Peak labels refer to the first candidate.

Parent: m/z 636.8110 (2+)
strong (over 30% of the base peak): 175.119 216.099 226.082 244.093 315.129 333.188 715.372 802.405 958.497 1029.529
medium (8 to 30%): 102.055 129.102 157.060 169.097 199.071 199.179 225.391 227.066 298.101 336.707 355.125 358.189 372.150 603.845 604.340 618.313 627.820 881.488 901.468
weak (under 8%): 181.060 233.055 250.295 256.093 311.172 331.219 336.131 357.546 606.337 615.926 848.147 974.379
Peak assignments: y1 at 175.119 | y3 at 333.188 | y6 at 618.313 | y7 at 715.372 | y7++ at 358.189 | y8 at 802.405 | y9 at 901.468 | y10 at 958.497 | y11 at 1029.529 | b2 at 244.093 | b3 at 315.129 | b4 at 372.150 | b2-H2O at 226.082 | b2-NH3 at 227.066 | b3-NH3 at 298.101 | b4-NH3 at 355.125 | a2 at 216.099 | int PA at 169.097 | imm. E at 102.055
Top hit: NEAGVSPAVDGTR [0.90]
Modified residues: none; Formula: C51H85N17O21; Calculated mass: 1271.6106 Da; Matched intensity: 77%; Backbone bonds with an ion: 8 of 12; Observed mass: 1271.607 Da; Residues the ladder does not order: N1-E2, A8-D10, G11-T12

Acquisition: The sample originates from Streptomyces peucetius subsp. caesius. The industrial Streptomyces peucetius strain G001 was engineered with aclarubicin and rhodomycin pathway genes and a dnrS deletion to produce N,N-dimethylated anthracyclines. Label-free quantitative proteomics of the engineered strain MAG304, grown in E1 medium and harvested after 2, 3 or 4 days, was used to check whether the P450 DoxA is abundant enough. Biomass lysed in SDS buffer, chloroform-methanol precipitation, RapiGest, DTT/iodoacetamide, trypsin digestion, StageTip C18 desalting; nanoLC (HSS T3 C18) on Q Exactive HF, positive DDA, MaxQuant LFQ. Peptides were generated by digestion with trypsin. MS/MS on Q Exactive HF, fragmentation by HCD.